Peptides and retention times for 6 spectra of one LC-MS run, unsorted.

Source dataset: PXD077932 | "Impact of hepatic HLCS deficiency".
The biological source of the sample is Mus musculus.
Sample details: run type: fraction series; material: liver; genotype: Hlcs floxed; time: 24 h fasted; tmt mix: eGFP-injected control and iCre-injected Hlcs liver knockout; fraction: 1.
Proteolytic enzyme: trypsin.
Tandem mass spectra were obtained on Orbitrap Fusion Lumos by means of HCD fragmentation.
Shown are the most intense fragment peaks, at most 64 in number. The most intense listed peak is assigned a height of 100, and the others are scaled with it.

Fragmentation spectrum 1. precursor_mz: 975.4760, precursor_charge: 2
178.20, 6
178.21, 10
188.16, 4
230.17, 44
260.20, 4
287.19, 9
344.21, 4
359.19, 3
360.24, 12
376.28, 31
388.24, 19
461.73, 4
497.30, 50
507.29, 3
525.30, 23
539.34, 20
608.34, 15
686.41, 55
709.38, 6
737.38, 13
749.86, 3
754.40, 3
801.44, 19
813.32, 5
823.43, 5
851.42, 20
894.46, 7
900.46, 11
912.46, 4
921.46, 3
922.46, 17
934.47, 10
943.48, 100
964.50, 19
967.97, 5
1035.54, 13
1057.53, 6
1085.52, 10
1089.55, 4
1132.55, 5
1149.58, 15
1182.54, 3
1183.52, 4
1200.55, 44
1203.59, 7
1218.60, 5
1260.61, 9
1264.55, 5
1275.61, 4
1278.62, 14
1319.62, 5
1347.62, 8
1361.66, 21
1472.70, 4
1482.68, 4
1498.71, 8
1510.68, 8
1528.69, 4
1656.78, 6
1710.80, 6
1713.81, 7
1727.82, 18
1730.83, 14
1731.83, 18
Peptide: (+229.16)-GTHM(+15.99)ENAYDFYK(+229.16)
Est. probability: 99%
Also possible: none in contention
Peak assignments:
178.20, 6 = ?
178.21, 10 = ?
188.16, 4 = ?
230.17, 44 = intact tag
260.20, 4 = ?
287.19, 9 = b1
344.21, 4 = ?
359.19, 3 = ?
360.24, 12 = a2
376.28, 31 = y1
388.24, 19 = b2
461.73, 4 = ?
497.30, 50 = a3
507.29, 3 = b3-H2O
525.30, 23 = b3
539.34, 20 = y2
608.34, 15 = b4-CH4SO
686.41, 55 = y3
709.38, 6 = ?
737.38, 13 = b5-CH4SO
749.86, 3 = ?
754.40, 3 = ?
801.44, 19 = y4
813.32, 5 = ?
823.43, 5 = ?
851.42, 20 = b6-CH4SO
894.46, 7 = ?
900.46, 11 = ?
912.46, 4 = ?
921.46, 3 = ?
922.46, 17 = b7-CH4SO
934.47, 10 = ?
943.48, 100 = precursor-CH4SO²⁺
964.50, 19 = y5
967.97, 5 = ?
1035.54, 13 = y6
1057.53, 6 = ?
1085.52, 10 = b8-CH4SO
1089.55, 4 = ?
1132.55, 5 = y7-NH3
1149.58, 15 = y7
1182.54, 3 = ?
1183.52, 4 = ?
1200.55, 44 = b9-CH4SO
1203.59, 7 = ?
1218.60, 5 = ?
1260.61, 9 = y8-H2O
1264.55, 5 = b9
1275.61, 4 = ?
1278.62, 14 = y8
1319.62, 5 = ?
1347.62, 8 = b10-CH4SO
1361.66, 21 = y9-CH4SO
1472.70, 4 = ?
1482.68, 4 = ?
1498.71, 8 = y10-CH4SO
1510.68, 8 = b11-CH4SO
1528.69, 4 = ?
1656.78, 6 = ?
1710.80, 6 = ?
1713.81, 7 = ?
1727.82, 18 = ?
1730.83, 14 = ?
1731.83, 18 = ?
RT (min): 21.3

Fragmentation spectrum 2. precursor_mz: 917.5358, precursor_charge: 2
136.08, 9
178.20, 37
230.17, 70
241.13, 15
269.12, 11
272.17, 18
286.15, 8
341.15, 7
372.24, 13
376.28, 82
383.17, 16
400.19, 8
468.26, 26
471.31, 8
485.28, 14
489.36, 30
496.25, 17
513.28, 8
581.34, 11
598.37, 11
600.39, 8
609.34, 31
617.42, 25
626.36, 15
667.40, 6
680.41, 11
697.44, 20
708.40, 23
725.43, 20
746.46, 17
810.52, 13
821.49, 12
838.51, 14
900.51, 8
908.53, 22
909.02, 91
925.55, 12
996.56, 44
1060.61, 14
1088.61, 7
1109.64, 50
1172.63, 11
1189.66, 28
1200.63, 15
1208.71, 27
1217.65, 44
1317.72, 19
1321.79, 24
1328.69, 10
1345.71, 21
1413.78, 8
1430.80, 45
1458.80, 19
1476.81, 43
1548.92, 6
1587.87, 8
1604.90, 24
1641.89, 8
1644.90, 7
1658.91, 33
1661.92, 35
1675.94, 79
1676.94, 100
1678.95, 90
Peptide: RENILVLSYEQLK(+229.16)
Est. probability: 99%
Also possible: none in contention
Peak assignments:
136.08, 9 = immonium Y
178.20, 37 = ?
230.17, 70 = intact tag
241.13, 15 = ?
269.12, 11 = b2-NH3
272.17, 18 = ?
286.15, 8 = b2
341.15, 7 = ?
372.24, 13 = ?
376.28, 82 = y1
383.17, 16 = b3-NH3
400.19, 8 = b3
468.26, 26 = ?
471.31, 8 = ?
485.28, 14 = a4
489.36, 30 = y2
496.25, 17 = b4-NH3
513.28, 8 = b4
581.34, 11 = ?
598.37, 11 = a5
600.39, 8 = y3-NH3
609.34, 31 = b10²⁺
617.42, 25 = y3
626.36, 15 = b5
667.40, 6 = ?
680.41, 11 = ?
697.44, 20 = a6
708.40, 23 = b6-NH3
725.43, 20 = b6
746.46, 17 = y4
810.52, 13 = a7
821.49, 12 = b7-NH3
838.51, 14 = b7
900.51, 8 = ?
908.53, 22 = precursor-H2O²⁺
909.02, 91 = precursor-NH3²⁺
925.55, 12 = b8
996.56, 44 = y6
1060.61, 14 = a9
1088.61, 7 = b9
1109.64, 50 = y7
1172.63, 11 = ?
1189.66, 28 = a10
1200.63, 15 = b10-NH3
1208.71, 27 = y8
1217.65, 44 = b10
1317.72, 19 = a11
1321.79, 24 = y9
1328.69, 10 = b11-NH3
1345.71, 21 = b11
1413.78, 8 = ?
1430.80, 45 = a12
1458.80, 19 = b12
1476.81, 43 = ?
1548.92, 6 = y11
1587.87, 8 = ?
1604.90, 24 = ?
1641.89, 8 = ?
1644.90, 7 = ?
1658.91, 33 = ?
1661.92, 35 = ?
1675.94, 79 = ?
1676.94, 100 = ?
1678.95, 90 = ?
RT (min): 49.2

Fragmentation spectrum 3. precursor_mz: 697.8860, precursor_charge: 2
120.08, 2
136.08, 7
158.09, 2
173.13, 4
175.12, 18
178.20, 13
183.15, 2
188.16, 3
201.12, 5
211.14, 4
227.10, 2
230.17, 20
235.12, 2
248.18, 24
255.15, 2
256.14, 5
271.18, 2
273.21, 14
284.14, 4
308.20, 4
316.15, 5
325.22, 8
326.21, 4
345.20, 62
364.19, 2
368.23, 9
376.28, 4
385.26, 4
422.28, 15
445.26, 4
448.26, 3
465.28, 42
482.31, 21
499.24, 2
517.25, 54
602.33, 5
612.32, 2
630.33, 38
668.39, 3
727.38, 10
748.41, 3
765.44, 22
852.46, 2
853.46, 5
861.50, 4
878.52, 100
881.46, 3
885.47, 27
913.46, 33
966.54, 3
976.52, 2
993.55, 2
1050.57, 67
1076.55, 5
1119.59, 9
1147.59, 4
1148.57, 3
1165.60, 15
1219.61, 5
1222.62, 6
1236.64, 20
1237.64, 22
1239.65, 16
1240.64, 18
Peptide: (+229.16)-N(+0.98)GDLPWPPLR
Est. probability: 99%
Also possible: none in contention
Peak assignments:
120.08, 2 = ?
136.08, 7 = ?
158.09, 2 = y1-NH3
173.13, 4 = ?
175.12, 18 = y1
178.20, 13 = ?
183.15, 2 = LP-CO internal
188.16, 3 = ?
201.12, 5 = ?
211.14, 4 = LP internal
227.10, 2 = ?
230.17, 20 = intact tag
235.12, 2 = ?
248.18, 24 = ?
255.15, 2 = ?
256.14, 5 = PW-CO internal
271.18, 2 = y2-NH3
273.21, 14 = ?
284.14, 4 = PW internal
308.20, 4 = PPL internal
316.15, 5 = ?
325.22, 8 = ?
326.21, 4 = ?
345.20, 62 = b1
364.19, 2 = ?
368.23, 9 = y3-NH3
376.28, 4 = ?
385.26, 4 = y3
422.28, 15 = ?
445.26, 4 = ?
448.26, 3 = ?
465.28, 42 = y4-NH3
482.31, 21 = y4
499.24, 2 = b3-H2O
517.25, 54 = b3
602.33, 5 = a4
612.32, 2 = b4-H2O
630.33, 38 = b4
668.39, 3 = y5
727.38, 10 = b5
748.41, 3 = y6-NH3
765.44, 22 = y6
852.46, 2 = ?
853.46, 5 = ?
861.50, 4 = y7-NH3
878.52, 100 = y7
881.46, 3 = ?
885.47, 27 = a6
913.46, 33 = b6
966.54, 3 = ?
976.52, 2 = y8-NH3
993.55, 2 = y8
1050.57, 67 = y9
1076.55, 5 = ?
1119.59, 9 = ?
1147.59, 4 = ?
1148.57, 3 = ?
1165.60, 15 = ?
1219.61, 5 = ?
1222.62, 6 = ?
1236.64, 20 = ?
1237.64, 22 = ?
1239.65, 16 = ?
1240.64, 18 = ?
RT (min): 52.4

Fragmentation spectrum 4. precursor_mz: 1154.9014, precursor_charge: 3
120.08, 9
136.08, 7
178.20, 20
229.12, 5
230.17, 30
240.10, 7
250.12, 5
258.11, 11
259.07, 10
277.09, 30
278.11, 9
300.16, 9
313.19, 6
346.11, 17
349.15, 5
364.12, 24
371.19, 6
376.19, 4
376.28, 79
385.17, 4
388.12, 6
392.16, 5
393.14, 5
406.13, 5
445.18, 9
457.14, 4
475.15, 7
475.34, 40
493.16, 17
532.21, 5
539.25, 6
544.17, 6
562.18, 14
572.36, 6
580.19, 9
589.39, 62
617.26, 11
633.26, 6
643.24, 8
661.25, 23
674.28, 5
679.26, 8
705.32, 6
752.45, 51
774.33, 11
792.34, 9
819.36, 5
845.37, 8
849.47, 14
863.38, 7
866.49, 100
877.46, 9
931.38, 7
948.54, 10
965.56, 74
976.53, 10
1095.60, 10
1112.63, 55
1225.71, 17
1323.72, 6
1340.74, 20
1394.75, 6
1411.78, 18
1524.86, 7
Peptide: SEM(+15.99)ESVLAQLDNYGQQELADLFVNYNVK(+229.16)
Est. probability: 99%
Also possible: none in contention
Peak assignments:
120.08, 9 = immonium F
136.08, 7 = immonium Y
178.20, 20 = ?
229.12, 5 = LD internal
230.17, 30 = intact tag
240.10, 7 = QE-H2O internal
250.12, 5 = NY-CO internal
258.11, 11 = QE internal
259.07, 10 = EM(+15.99)-H2O internal
277.09, 30 = EM(+15.99) internal
278.11, 9 = NY internal
300.16, 9 = LAD internal
313.19, 6 = LAQ internal
346.11, 17 = b3-H2O
349.15, 5 = YGQ internal
364.12, 24 = b3
371.19, 6 = QEL internal
376.19, 4 = DLF internal
376.28, 79 = y1
385.17, 4 = ?
388.12, 6 = EM(+15.99)E-H2O internal
392.16, 5 = NYN internal
393.14, 5 = DNY internal
406.13, 5 = EM(+15.99)E internal
445.18, 9 = ?
457.14, 4 = ?
475.15, 7 = b4-H2O
475.34, 40 = y2
493.16, 17 = b4
532.21, 5 = ?
539.25, 6 = ?
544.17, 6 = ?
562.18, 14 = b5-H2O
572.36, 6 = y3-NH3
580.19, 9 = b5
589.39, 62 = y3
617.26, 11 = ?
633.26, 6 = ?
643.24, 8 = ?
661.25, 23 = b6-H2O
674.28, 5 = ?
679.26, 8 = b6
705.32, 6 = ?
752.45, 51 = y4
774.33, 11 = b7-H2O
792.34, 9 = b7
819.36, 5 = ?
845.37, 8 = b8-H2O
849.47, 14 = y5-NH3
863.38, 7 = b8
866.49, 100 = y5
877.46, 9 = ?
931.38, 7 = ?
948.54, 10 = y6-NH3
965.56, 74 = y6
976.53, 10 = ?
1095.60, 10 = y7-NH3
1112.63, 55 = y7
1225.71, 17 = y8
1323.72, 6 = y9-NH3
1340.74, 20 = y9
1394.75, 6 = y10-NH3
1411.78, 18 = y10
1524.86, 7 = y11
RT (min): 74.7

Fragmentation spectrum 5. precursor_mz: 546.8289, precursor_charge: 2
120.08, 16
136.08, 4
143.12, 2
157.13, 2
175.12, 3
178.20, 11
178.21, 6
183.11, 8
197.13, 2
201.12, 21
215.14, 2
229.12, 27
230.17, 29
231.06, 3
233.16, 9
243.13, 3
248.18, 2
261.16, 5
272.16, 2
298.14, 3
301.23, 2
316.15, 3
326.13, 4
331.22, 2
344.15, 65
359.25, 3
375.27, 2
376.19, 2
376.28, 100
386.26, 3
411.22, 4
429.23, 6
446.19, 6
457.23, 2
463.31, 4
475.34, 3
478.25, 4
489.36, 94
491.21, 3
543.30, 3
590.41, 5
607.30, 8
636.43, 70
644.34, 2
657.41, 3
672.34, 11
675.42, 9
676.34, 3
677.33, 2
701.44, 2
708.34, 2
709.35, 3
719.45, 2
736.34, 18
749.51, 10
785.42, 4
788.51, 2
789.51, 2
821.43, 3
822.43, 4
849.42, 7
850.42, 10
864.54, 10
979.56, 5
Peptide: LDDLFLK(+229.16)
Est. probability: 99%
Also possible: none in contention
Peak assignments:
120.08, 16 = immonium F
136.08, 4 = ?
143.12, 2 = ?
157.13, 2 = ?
175.12, 3 = ?
178.20, 11 = ?
178.21, 6 = ?
183.11, 8 = ?
197.13, 2 = ?
201.12, 21 = a2
215.14, 2 = ?
229.12, 27 = b2
230.17, 29 = intact tag
231.06, 3 = DD internal
233.16, 9 = LF-CO internal
243.13, 3 = ?
248.18, 2 = ?
261.16, 5 = LF internal
272.16, 2 = ?
298.14, 3 = ?
301.23, 2 = ?
316.15, 3 = a3
326.13, 4 = b3-H2O
331.22, 2 = ?
344.15, 65 = b3
359.25, 3 = y1-NH3
375.27, 2 = ?
376.19, 2 = DLF internal
376.28, 100 = y1
386.26, 3 = ?
411.22, 4 = ?
429.23, 6 = a4
446.19, 6 = ?
457.23, 2 = b4
463.31, 4 = ?
475.34, 3 = ?
478.25, 4 = ?
489.36, 94 = y2
491.21, 3 = DDLF internal
543.30, 3 = ?
590.41, 5 = ?
607.30, 8 = ?
636.43, 70 = y3
644.34, 2 = ?
657.41, 3 = ?
672.34, 11 = ?
675.42, 9 = ?
676.34, 3 = ?
677.33, 2 = ?
701.44, 2 = ?
708.34, 2 = ?
709.35, 3 = ?
719.45, 2 = ?
736.34, 18 = ?
749.51, 10 = y4
785.42, 4 = ?
788.51, 2 = ?
789.51, 2 = ?
821.43, 3 = ?
822.43, 4 = ?
849.42, 7 = ?
850.42, 10 = ?
864.54, 10 = y5
979.56, 5 = y6
RT (min): 46.7

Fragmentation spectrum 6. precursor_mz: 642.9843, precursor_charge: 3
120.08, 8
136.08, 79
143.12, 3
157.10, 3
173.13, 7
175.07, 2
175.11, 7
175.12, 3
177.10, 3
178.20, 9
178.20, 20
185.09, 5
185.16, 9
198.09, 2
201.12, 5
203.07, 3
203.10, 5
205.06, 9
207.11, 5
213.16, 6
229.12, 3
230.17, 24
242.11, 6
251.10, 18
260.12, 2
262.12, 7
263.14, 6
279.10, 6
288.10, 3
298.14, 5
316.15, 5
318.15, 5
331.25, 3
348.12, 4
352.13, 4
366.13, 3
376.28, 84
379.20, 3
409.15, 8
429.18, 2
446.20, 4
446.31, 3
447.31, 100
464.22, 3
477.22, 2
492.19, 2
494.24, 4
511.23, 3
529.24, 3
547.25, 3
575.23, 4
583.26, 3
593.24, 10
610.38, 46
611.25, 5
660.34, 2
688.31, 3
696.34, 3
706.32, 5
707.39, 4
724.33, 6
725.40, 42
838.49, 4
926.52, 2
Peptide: TTGFGM(+15.99)IYDSLDYAK(+229.16)
Est. probability: 99%
Also possible: none in contention
Peak assignments:
120.08, 8 = immonium F
136.08, 79 = immonium Y
143.12, 3 = ?
157.10, 3 = ?
173.13, 7 = SL-CO internal
175.07, 2 = DS-CO internal
175.11, 7 = a2
175.12, 3 = ?
177.10, 3 = ?
178.20, 9 = ?
178.20, 20 = ?
185.09, 5 = b2-H2O
185.16, 9 = ?
198.09, 2 = ?
201.12, 5 = SL internal
203.07, 3 = DS internal
203.10, 5 = b2
205.06, 9 = GM(+15.99) internal
207.11, 5 = ?
213.16, 6 = ?
229.12, 3 = LD internal
230.17, 24 = intact tag
242.11, 6 = b3-H2O
251.10, 18 = YD-CO internal
260.12, 2 = b3
262.12, 7 = GFG internal
263.14, 6 = ?
279.10, 6 = YD internal
288.10, 3 = ?
298.14, 5 = DSL-H2O internal
316.15, 5 = DSL internal
318.15, 5 = GM(+15.99)I internal
331.25, 3 = ?
348.12, 4 = YDS-H2O internal
352.13, 4 = FGM(+15.99) internal
366.13, 3 = YDS internal
376.28, 84 = y1
379.20, 3 = ?
409.15, 8 = GFGM(+15.99) internal
429.18, 2 = ?
446.20, 4 = b5-H2O
446.31, 3 = ?
447.31, 100 = y2
464.22, 3 = b5
477.22, 2 = ?
492.19, 2 = ?
494.24, 4 = ?
511.23, 3 = ?
529.24, 3 = ?
547.25, 3 = b6-CH4SO
575.23, 4 = ?
583.26, 3 = a6
593.24, 10 = b6-H2O
610.38, 46 = y3
611.25, 5 = b6
660.34, 2 = b7-CH4SO
688.31, 3 = ?
696.34, 3 = a7
706.32, 5 = b7-H2O
707.39, 4 = y4-H2O
724.33, 6 = b7
725.40, 42 = y4
838.49, 4 = y5
926.52, 2 = ?
RT (min): 52.6